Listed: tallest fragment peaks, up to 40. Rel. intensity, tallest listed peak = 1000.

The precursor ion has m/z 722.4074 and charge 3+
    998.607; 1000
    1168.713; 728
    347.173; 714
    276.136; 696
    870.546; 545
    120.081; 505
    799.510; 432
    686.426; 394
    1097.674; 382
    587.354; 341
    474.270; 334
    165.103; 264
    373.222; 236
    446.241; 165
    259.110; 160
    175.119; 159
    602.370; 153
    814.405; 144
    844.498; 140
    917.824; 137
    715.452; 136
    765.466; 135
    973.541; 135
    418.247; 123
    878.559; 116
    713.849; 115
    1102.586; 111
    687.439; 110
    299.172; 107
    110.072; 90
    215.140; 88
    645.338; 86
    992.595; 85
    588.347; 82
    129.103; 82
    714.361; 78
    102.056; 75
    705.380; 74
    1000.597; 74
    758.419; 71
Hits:
1) EIGRVPLLNAEEEIDLAKR, 0.90
Modifications: none; Error: +7.0 ppm; Matched intensity: 14%; Source protein: RNA polymerase sigma factor SigA (sigA, A0A8S0Y4Z0); Organism: Acididesulfobacillus acetoxydans
Ion assignments: 102.056 = a1+ | 175.119 = y1+ | 215.140 = a2+ | 602.370 = y5+ | 715.452 = y6+ | 765.466 = b7+ | 844.498 = y7+ | 878.559 = b8+ | 973.541 = y8+ | 992.595 = b9+ | 1102.586 = y9+
Looks chimeric with: FQAVQALVLTPTR (2+, m/z 722.42): 276.136 = b2+ | 347.173 = b3+ | 373.222 = y3+ | 446.241 = b4+ | 474.270 = y4+ | 587.354 = y5+ | 645.338 = b6+ | 686.426 = y6+ | 799.510 = y7+ | 870.546 = y8+ | 998.607 = y9+ | 1097.674 = y10+ | 1168.713 = y11+

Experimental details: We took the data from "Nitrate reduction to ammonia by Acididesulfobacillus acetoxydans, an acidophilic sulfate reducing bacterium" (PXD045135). This sample is of Acididesulfobacillus acetoxydans origin. Recorded for this sample: strain: DSM 29876; material: cells; medium: anoxic basal medium with glycerol and yeast extract; time: mid-exponential phase; treatment: nitrate as electron acceptor (20 mM nitrate). Cleaved with trypsin. The instrument in this experiment was Orbitrap Exploris 480; ions were fragmented by HCD.